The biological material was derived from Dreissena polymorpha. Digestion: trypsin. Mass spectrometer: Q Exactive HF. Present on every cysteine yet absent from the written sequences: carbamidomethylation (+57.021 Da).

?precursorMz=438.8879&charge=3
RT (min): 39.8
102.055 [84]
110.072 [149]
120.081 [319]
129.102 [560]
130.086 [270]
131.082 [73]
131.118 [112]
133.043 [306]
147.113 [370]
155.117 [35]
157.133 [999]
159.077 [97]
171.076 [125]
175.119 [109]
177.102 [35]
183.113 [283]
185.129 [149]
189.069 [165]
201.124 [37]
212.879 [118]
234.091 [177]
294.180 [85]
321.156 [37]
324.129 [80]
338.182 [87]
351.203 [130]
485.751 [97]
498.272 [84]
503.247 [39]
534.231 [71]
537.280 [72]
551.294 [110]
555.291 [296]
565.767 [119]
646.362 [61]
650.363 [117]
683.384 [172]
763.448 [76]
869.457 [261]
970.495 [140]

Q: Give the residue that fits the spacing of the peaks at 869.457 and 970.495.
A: Difference 101.038, in line with threonine (T) (residue mass 101.048).

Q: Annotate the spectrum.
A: y1 (147.113); y2 (294.180); y3 (351.203); y4 (498.272); y5 (555.291); y6 (683.384); y8 (869.457); y9 (970.495); y9++ (485.751); y10++ (565.767); b2 (185.129); y1-H2O (129.102); y1-NH3 (130.086); a2 (157.133); int. TG-CO (131.082); int. TG (159.077); imm. E (102.055); imm. F (120.081); imm. C(cam) (133.043)

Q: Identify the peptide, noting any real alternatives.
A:
  ALCTGEKGFGFK | 0.99

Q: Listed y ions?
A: y1, y2, y3, y4, y5, y6, y8, y9 and y10.

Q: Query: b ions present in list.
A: b2.

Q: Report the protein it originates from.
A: Peptidyl-prolyl cis-trans isomerase (DPMN_025415, A0A9D4LPT0), residues 38 to 49; the same sequence is also encoded elsewhere (other genes: 3).